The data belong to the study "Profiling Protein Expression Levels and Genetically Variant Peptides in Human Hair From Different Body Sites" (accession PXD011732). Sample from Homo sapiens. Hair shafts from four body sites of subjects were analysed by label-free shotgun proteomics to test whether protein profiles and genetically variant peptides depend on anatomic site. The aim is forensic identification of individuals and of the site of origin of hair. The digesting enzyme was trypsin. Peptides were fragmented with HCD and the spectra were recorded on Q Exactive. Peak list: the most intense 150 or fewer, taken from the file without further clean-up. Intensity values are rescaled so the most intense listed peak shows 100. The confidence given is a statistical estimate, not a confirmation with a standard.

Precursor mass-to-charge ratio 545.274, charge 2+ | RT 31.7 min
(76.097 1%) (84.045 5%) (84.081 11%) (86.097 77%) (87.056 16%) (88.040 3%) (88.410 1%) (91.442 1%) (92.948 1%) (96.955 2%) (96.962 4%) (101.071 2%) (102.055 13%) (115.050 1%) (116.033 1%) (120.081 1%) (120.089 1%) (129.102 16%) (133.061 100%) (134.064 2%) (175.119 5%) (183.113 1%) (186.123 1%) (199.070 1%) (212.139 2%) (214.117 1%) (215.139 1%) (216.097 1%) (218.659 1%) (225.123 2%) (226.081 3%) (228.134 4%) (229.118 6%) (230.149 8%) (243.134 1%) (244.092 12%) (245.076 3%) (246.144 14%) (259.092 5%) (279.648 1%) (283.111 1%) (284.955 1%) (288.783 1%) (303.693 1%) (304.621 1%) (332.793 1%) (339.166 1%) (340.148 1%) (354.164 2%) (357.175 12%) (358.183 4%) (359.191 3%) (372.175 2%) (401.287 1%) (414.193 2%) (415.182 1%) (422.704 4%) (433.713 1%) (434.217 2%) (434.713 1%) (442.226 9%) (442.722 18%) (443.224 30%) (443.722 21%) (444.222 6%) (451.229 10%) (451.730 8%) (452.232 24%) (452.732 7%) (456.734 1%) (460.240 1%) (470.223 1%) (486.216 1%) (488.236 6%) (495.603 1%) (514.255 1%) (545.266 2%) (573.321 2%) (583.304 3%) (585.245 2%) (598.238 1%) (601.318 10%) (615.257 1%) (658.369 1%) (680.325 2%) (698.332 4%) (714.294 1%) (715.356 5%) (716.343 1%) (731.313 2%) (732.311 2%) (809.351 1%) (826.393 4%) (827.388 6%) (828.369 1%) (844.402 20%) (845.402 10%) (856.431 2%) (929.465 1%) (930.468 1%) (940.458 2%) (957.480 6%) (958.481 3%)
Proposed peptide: TKEEINELN
Confidence: high, 99%
PTMs: none; Elemental formula: C45H76N12O19; Calculated monoisotopic mass: 1088.5350 Da; Explained intensity: 63%; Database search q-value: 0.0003
Peak labels: 84.05 -> imm. E-18 | 84.08 -> imm. K-17 | 86.10 -> imm. L/I | 87.06 -> imm. N | 102.06 -> imm. E | 115.05 -> y1-18 | 116.03 -> y1-17 | 133.06 -> y1 | 134.06 -> y1 isotope | 212.14 -> b2-18 | 215.14 -> internal-EI-28 | 216.10 -> internal-NE-28 | 225.12 -> internal-EI-18 | 226.08 -> internal-NE-18 | 228.13 -> y2-18 | 229.12 -> y2-17 | 230.15 -> b2 | 243.13 -> internal-EI | 244.09 -> internal-NE | 246.14 -> y2 | 259.09 -> internal-EE | 354.16 -> internal-EEI-18 | 357.18 -> y3-18 | 358.18 -> b6^2+ | 359.19 -> b3 | 372.18 -> internal-EEI | 414.19 -> b7-17^2+ | 422.70 -> b7^2+ | 460.24 -> a4 | 470.22 -> b4-18 | 486.22 -> internal-EEIN | 488.24 -> b4 | 573.32 -> a5 | 583.30 -> b5-18 | 601.32 -> b5 | 698.33 -> b6-17 | 715.36 -> b6 | 826.39 -> b7-18 | 844.40 -> b7 | 845.40 -> b7 isotope | 940.46 -> b8-17 | 957.48 -> b8 | 958.48 -> b8 isotope